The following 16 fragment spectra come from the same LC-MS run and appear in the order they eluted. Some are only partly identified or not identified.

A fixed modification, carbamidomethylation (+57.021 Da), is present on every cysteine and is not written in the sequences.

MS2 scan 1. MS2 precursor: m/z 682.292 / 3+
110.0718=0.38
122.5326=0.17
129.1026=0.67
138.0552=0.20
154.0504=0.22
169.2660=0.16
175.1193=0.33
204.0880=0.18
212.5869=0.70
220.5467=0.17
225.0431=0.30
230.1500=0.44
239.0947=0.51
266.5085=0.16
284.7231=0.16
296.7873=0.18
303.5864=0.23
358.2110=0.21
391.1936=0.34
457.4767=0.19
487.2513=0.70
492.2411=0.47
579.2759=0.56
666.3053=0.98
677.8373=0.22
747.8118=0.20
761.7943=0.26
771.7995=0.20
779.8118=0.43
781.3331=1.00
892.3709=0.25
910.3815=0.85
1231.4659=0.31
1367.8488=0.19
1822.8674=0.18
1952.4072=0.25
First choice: TKQEPTESSM[+15.9949]EDSSTTDR
Confidence: 99%
Mods: oxidation on M10; Elemental formula: C78H129N23O39S; Monoisotopic mass: 2043.8539 Da; Intensity explained: 55%
Peak identities:
y1 175.1193
b2 230.1500
b3 358.2110
y3 391.1936
b4 487.2513
y4 492.2411
y5 579.2759
y6 666.3053
y14-64^2 747.8118
y14^2 779.8118
y7 781.3331
y8-18 892.3709
y8 910.3815
y11 1231.4659

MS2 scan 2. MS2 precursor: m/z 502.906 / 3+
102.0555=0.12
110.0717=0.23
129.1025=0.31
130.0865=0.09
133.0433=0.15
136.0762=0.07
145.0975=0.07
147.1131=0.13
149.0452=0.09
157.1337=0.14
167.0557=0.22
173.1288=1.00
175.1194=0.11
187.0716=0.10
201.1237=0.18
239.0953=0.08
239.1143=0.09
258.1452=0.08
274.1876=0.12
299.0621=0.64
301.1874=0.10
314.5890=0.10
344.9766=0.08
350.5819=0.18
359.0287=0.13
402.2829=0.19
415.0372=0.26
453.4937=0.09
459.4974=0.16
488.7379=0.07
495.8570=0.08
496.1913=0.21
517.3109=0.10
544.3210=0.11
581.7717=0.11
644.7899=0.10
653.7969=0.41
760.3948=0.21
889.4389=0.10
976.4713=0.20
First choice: SLGSGESESESRPGK
Confidence: 99%
Mods: none; Elemental formula: C59H99N19O27; Monoisotopic mass: 1505.6958 Da; Intensity explained: 49%
Peak identities:
imm E 102.0555
y1-18 129.1025
y1-17 130.0865
y1 147.1131
a2 173.1288
int GE 187.0716
b2 201.1237
b3 258.1452
y3 301.1874
y9^2 488.7379
y5 544.3210
y11^2 581.7717
y13-18^2 644.7899
y13^2 653.7969
y7 760.3948
y8 889.4389
y9 976.4713

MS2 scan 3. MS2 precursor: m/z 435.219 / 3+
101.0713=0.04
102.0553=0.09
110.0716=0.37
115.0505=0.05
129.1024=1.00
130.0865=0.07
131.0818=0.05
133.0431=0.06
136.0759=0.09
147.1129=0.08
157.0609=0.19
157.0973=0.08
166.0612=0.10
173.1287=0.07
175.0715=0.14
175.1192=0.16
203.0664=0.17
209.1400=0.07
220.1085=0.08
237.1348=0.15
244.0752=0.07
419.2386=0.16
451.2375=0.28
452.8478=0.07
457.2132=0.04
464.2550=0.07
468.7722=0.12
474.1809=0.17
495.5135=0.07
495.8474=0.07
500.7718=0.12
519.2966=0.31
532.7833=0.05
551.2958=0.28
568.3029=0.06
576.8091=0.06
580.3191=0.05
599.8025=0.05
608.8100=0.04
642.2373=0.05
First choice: SDTVTRPGPAM[+15.9949]R
Confidence: 90%
Mods: oxidation on M11; Elemental formula: C52H90N18O19S; Monoisotopic mass: 1302.6350 Da; Intensity explained: 37%
Peak identities:
a2 175.0715
y1 175.1192
b2 203.0664
y8-64^2 419.2386
y8^2 451.2375
y9-64^2 468.7722
y9^2 500.7718
y10-64^2 519.2966
y10^2 551.2958
y11-64^2 576.8091
y6-64 580.3191
y11-18^2 599.8025
y11^2 608.8100

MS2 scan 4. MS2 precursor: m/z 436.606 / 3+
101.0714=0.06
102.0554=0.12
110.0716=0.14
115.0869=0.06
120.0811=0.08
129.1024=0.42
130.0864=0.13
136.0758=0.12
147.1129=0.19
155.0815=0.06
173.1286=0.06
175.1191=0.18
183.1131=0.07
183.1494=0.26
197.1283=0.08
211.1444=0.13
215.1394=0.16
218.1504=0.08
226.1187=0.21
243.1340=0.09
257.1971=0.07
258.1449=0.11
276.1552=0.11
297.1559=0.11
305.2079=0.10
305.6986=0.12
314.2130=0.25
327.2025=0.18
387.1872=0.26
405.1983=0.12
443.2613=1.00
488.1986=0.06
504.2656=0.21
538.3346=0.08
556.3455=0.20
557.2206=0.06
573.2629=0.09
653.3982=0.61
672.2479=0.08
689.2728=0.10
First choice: KKPTTVPLPQAK
Confidence: 99%
Mods: none; Elemental formula: C60H106N16O16; Monoisotopic mass: 1306.7973 Da; Intensity explained: 58%
Peak identities:
imm Q 101.0714
b2^2 129.1024
y1-17 130.0864
y1 147.1129
int PL-28 183.1494
int VP 197.1283
int PL 211.1444
y2 218.1504
int PQ 226.1187
b2 257.1971
int PQA 297.1559
y6^2 327.2025
y4 443.2613
b5-18 538.3346
b5 556.3455
y6 653.3982

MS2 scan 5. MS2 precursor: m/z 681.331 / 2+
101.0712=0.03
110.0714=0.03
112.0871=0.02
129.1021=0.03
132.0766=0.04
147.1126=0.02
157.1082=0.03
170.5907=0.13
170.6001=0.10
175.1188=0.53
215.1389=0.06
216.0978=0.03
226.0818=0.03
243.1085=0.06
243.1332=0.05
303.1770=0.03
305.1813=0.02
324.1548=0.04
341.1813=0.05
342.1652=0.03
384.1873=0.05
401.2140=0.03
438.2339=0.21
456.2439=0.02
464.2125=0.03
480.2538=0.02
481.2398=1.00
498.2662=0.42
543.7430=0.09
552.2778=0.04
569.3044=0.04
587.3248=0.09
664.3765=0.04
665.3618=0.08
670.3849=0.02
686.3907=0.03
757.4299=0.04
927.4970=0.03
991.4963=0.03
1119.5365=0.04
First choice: NQQSM[+15.9949]AVGNLGAR
Confidence: 99%
Mods: oxidation on M5; Elemental formula: C53H92N20O20S; Monoisotopic mass: 1360.6517 Da; Intensity explained: 26%
Peak identities:
imm Q 101.0712
imm R-17 112.0871
y1-18 157.1082
y1 175.1188
b2-17 226.0818
b2 243.1085
y3 303.1770
y6 587.3248
y7 686.3907
y8 757.4299
y10-64 927.4970
y10 991.4963

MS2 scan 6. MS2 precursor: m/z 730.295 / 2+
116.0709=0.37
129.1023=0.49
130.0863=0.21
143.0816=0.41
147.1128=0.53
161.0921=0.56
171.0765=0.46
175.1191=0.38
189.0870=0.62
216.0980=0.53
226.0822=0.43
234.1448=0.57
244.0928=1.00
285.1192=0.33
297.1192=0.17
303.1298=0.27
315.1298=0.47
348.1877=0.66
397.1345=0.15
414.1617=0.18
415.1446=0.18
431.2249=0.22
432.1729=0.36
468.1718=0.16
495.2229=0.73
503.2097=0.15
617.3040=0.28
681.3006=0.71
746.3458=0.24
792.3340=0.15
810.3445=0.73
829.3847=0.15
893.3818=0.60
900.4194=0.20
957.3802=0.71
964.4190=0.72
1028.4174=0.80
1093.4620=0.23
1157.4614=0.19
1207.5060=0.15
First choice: STNEAM[+15.9949]EWM[+15.9949]NSK
Confidence: 99%
Mods: oxidation on M6 and oxidation on M9; Elemental formula: C58H90N16O24S2; Monoisotopic mass: 1458.5755 Da; Intensity explained: 89%
Peak identities:
y1-18 129.1023
y1-17 130.0863
y1 147.1128
a2 161.0921
b2-18 171.0765
b2 189.0870
int TN 216.0980
int NE-18 226.0822
y2 234.1448
int NE 244.0928
b3-18 285.1192
int NEA-18 297.1192
b3 303.1298
int NEA 315.1298
y3 348.1877
b4-18 414.1617
b4-17 415.1446
y4-64 431.2249
b4 432.1729
y4 495.2229
b5 503.2097
y5-64 617.3040
y5 681.3006
y6-64 746.3458
y6-18 792.3340
y6 810.3445
y7-64 893.3818
y7 957.3802
y8-64 964.4190
y8 1028.4174
y9-64 1093.4620
y9 1157.4614
y10-64 1207.5060

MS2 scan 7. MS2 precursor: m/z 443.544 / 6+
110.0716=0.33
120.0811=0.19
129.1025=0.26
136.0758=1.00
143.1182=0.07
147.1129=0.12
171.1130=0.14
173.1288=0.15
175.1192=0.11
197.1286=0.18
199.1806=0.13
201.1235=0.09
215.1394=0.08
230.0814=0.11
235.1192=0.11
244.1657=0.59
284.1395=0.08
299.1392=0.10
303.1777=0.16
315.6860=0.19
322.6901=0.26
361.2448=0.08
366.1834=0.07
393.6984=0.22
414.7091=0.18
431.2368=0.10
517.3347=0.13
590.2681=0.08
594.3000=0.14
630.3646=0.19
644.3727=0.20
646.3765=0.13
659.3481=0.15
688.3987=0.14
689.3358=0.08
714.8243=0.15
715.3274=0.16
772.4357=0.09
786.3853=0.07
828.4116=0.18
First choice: VYM[+15.9949]GHGGKPWVSDFNHPHYQAGR
Confidence: 90%
Mods: oxidation on M3; Elemental formula: C120H166N36O32S; Monoisotopic mass: 2655.2190 Da; Intensity explained: 40%
Peak identities:
imm H 110.0716
imm F 120.0811
imm Y 136.0758
y1 175.1192
y3 303.1777
y6^2 366.1834
y7^2 414.7091
y4 431.2368
y5 594.3000
y12^2 714.8243
y12^2 13C 715.3274
y7 828.4116

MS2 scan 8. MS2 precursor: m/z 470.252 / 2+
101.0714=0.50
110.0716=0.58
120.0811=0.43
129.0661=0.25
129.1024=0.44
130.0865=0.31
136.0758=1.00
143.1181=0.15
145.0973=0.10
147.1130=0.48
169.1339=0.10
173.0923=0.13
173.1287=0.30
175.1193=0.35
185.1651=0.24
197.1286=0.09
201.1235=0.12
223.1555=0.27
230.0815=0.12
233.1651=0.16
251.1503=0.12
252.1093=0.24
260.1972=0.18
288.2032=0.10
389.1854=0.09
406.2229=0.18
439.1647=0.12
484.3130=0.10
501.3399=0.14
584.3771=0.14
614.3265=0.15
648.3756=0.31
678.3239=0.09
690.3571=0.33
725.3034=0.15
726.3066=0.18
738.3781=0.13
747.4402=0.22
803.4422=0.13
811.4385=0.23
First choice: GAYM[+15.9949]QLLK
Confidence: 99%
Mods: oxidation on M4; Elemental formula: C42H70N10O12S; Monoisotopic mass: 938.4895 Da; Intensity explained: 50%
Peak identities:
a2 101.0714
b2 129.0661
y1-18 129.1024
y1-17 130.0865
imm Y 136.0758
y1 147.1130
y2 260.1972
int M[+15.9949]QL 389.1854
y6^2 406.2229
b4 439.1647
y4-17 484.3130
y4 501.3399
y5-64 584.3771
y5 648.3756
y6-64 747.4402
y6 811.4385

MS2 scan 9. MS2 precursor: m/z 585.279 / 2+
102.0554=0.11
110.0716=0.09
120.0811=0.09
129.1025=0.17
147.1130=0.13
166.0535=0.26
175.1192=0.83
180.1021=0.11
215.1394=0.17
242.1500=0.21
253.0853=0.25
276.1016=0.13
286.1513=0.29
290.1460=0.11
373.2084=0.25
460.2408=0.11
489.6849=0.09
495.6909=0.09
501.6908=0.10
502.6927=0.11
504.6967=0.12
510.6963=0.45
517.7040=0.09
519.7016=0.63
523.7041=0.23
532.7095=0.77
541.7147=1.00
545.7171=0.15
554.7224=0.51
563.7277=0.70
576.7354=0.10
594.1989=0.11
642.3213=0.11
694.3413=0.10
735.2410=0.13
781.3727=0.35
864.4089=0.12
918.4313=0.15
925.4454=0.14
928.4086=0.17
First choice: GALM[+15.9949]SSFSPEK
Confidence: 90%
Mods: oxidation on M4; Elemental formula: C50H80N12O18S; Monoisotopic mass: 1168.5434 Da; Intensity explained: 18%
Peak identities:
imm E 102.0554
imm F 120.0811
y1-18 129.1025
y1 147.1130
b3 242.1500
y3 373.2084
y4 460.2408
y6 694.3413
y7 781.3727
y8-64 864.4089
y8 928.4086

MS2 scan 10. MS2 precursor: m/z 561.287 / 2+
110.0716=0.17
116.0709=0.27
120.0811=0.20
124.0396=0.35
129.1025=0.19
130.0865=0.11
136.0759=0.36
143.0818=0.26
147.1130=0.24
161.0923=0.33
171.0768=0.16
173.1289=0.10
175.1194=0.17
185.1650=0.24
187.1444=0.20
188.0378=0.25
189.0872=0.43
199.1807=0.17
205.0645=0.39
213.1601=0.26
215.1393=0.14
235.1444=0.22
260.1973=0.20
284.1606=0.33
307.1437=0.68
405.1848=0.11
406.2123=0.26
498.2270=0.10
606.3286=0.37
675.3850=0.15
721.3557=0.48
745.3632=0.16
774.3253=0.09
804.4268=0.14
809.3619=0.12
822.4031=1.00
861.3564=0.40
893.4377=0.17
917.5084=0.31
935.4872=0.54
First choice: GM[+15.9949]IENGPFLK
Confidence: 99%
Mods: oxidation on M2; Elemental formula: C50H80N12O15S; Monoisotopic mass: 1120.5587 Da; Intensity explained: 18%
Peak identities:
imm F 120.0811
y1-18 129.1025
y1-17 130.0865
y1 147.1130
b2 205.0645
y2 260.1973
y6 675.3850
y7 804.4268
y8 917.5084

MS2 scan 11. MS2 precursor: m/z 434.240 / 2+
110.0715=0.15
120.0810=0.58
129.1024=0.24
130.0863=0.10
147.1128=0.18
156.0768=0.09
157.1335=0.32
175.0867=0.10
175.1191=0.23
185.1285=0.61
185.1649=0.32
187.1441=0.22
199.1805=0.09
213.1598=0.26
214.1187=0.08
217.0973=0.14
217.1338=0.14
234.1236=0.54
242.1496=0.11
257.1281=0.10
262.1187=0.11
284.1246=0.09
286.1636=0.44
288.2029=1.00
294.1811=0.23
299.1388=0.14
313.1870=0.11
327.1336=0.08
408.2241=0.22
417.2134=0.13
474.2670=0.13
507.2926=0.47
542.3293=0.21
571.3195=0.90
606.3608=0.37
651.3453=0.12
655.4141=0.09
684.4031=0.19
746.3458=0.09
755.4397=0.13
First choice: NFVVNFK
Confidence: 99%
Mods: none; Elemental formula: C42H62N10O10; Monoisotopic mass: 866.4650 Da; Intensity explained: 32%
Peak identities:
imm F 120.0810
y1-18 129.1024
y1-17 130.0863
y1 147.1128
a2 234.1236
b2 262.1187
y2 294.1811
int VVN 313.1870
y3 408.2241
y4 507.2926
y5 606.3608
Apparently also in the isolation window: LALPADIR, 2+, precursor 434.77. Ions: y1 175.1191, b2 185.1285, y2 288.2029, y4 474.2670, y5 571.3195, y6 684.4031, y7 755.4397

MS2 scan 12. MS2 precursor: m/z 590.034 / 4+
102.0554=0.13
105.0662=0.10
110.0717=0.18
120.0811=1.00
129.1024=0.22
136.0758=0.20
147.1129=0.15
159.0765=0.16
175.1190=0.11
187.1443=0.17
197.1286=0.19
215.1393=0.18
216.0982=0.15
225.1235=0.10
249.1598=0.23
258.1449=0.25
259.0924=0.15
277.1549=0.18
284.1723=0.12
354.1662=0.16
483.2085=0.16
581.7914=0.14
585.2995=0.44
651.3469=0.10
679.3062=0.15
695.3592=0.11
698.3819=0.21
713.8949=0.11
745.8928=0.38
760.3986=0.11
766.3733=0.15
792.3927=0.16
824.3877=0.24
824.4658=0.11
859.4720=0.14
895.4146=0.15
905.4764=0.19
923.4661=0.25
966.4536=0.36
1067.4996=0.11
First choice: SQSSNDTFPTAM[+15.9949]HIAAAVEVHK
Confidence: 60%
Peak identities:
imm E 102.0554
imm H 110.0717
imm F 120.0811
y1-18 129.1024
y1 147.1129
b2 216.0982
y2 284.1723
y14-64^2 713.8949
y14^2 745.8928
y8 824.4658

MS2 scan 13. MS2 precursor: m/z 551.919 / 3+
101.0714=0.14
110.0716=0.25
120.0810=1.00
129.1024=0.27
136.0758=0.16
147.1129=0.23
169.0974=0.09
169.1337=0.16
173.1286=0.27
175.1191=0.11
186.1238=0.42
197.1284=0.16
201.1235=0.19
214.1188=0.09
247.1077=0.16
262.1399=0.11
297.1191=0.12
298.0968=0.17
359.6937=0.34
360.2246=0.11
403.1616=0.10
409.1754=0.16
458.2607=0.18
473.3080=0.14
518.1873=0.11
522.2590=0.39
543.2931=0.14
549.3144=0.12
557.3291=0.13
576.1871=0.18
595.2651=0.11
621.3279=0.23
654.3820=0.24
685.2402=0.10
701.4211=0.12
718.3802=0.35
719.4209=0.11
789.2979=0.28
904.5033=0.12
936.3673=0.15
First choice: NVCHYDFPVLM[+15.9949]DK
Confidence: 99%
Mods: oxidation on M11; Elemental formula: C73H108N18O22S2; Monoisotopic mass: 1652.7327 Da; Intensity explained: 71%
Peak identities:
imm H 110.0716
imm F 120.0810
y1-18 129.1024
imm Y 136.0758
y1 147.1129
int PV-28 169.1337
a2 186.1238
int PV 197.1284
b2 214.1188
y2 262.1399
int CH 298.0968
y6^2 359.6937
y3 409.1754
y4-64 458.2607
y4 522.2590
y5-64 557.3291
int CHYD 576.1871
y5 621.3279
y6-64 654.3820
y6 718.3802
b6 789.2979
b7 936.3673

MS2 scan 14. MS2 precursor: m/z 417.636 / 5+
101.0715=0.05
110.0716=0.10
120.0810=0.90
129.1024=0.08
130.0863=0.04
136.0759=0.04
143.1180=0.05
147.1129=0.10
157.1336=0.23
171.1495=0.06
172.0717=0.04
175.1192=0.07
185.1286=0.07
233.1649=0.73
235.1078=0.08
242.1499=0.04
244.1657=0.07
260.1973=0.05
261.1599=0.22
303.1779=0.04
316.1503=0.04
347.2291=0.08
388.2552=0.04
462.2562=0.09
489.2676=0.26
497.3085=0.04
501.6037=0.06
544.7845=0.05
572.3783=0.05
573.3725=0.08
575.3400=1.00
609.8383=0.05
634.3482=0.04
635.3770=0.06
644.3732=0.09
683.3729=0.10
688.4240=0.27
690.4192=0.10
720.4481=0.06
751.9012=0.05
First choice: ALGNLLHFLQPSHVERPR
Confidence: 90%
Mods: none; Elemental formula: C94H150N30O24; Monoisotopic mass: 2083.1439 Da; Intensity explained: 36%
Peak identities:
imm Q 101.0715
imm H 110.0716
imm F 120.0810
a2 157.1336
y1 175.1192
b2 185.1286
b3 242.1499
y8^2 489.2676
y12^3 501.6037
y9-17^2 544.7845
y10^2 609.8383
y11^2 683.3729
y12^2 751.9012

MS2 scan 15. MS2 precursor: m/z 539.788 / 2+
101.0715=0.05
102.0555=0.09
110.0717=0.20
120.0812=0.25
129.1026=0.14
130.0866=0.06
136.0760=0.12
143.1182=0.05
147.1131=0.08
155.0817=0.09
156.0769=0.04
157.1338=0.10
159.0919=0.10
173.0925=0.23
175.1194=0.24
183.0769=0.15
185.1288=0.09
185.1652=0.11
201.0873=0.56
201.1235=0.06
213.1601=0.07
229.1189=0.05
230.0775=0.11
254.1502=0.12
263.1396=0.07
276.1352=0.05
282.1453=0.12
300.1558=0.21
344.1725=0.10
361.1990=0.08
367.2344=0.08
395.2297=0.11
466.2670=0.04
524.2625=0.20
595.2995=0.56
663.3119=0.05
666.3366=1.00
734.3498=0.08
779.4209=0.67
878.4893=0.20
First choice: EAVLAAYWR
Confidence: 99%
Mods: none; Elemental formula: C51H75N13O13; Monoisotopic mass: 1077.5607 Da; Intensity explained: 76%
Peak identities:
a1 102.0555
imm Y 136.0760
int LA-28 157.1338
imm W 159.0919
a2 173.0925
y1 175.1194
b2-18 183.0769
int LA 185.1288
int VL-28 185.1652
b2 201.0873
int VL 213.1601
b3-18 282.1453
b3 300.1558
y2-17 344.1725
y2 361.1990
b4-18 395.2297
b5-18 466.2670
y3 524.2625
y4 595.2995
y5 666.3366
y6 779.4209
y7 878.4893

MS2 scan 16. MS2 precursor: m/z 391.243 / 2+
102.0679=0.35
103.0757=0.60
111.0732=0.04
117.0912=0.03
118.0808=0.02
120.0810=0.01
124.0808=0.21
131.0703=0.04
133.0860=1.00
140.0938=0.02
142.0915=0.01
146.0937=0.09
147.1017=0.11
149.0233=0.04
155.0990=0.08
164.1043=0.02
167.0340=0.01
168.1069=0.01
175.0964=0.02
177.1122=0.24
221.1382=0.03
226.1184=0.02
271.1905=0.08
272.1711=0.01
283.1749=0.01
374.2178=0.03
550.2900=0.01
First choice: KPGARPR
Confidence: 65%
Other candidates: PKGARPR - 15%
Two adjacent residues could be the other way round.
Peak identities for the first candidate:
y2 272.1711
b3 283.1749

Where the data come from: Sample organism: Mus musculus. Experimental condition: strain: T. gondii ME49 expressing GFP and luciferase; material: bone marrow-derived dendritic cells; treatment: Toxoplasma gondii infection; time: 2 h post-infection. Cleavage enzyme: trypsin. Spectra from Q Exactive HF, fragmentation method HCD.